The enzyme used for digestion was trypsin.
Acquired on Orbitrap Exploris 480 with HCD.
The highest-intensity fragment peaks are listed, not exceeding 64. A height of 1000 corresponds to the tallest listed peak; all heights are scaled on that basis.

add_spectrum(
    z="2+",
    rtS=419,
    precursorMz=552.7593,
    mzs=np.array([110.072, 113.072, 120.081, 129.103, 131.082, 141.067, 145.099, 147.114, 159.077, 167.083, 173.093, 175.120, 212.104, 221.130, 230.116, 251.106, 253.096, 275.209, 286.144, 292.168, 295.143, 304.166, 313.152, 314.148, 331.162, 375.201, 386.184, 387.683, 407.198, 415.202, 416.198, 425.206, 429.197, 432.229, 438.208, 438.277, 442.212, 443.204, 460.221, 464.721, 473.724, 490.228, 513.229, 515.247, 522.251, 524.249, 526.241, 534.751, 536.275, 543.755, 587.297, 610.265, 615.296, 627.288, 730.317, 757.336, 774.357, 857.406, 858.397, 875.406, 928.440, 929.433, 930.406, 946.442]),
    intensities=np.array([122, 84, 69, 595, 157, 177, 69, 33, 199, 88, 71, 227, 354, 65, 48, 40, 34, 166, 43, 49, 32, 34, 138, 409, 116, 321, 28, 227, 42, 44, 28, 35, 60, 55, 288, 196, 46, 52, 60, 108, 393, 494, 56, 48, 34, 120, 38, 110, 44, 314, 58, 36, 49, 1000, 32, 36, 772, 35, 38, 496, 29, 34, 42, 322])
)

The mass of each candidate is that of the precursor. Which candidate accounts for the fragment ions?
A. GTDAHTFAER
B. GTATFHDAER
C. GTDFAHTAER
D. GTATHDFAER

B, i.e. GTATFHDAER. Matched ions (b and y): 9 for A, 19 for B, 9 for C and 15 for D.

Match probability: 99%
Labelled peaks: 110.072 H immonium, 120.081 F immonium, 131.082 a2, 141.067 b2-H2O, 145.099 internal TA-CO, 159.077 b2, 173.093 internal TA, 175.120 y1, 212.104 b3-H2O, 230.116 b3, 253.096 internal HD, 304.166 y2, 313.152 b4-H2O, 314.148 y5 2+, 331.162 b4, 375.201 y3, 386.184 internal TFH, 387.683 y6 2+, 429.197 y7-H2O 2+, 438.208 y7 2+, 460.221 b5-H2O, 464.721 y8-H2O 2+, 473.724 y8 2+, 490.228 y4, 515.247 y9-H2O 2+, 524.249 y9 2+, 543.755 parent-H2O 2+, 587.297 a6, 610.265 y5-NH3, 615.296 b6, 627.288 y5, 730.317 b7, 757.336 y6-NH3, 774.357 y6, 875.406 y7, 928.440 y8-H2O, 930.406 b9, 946.442 y8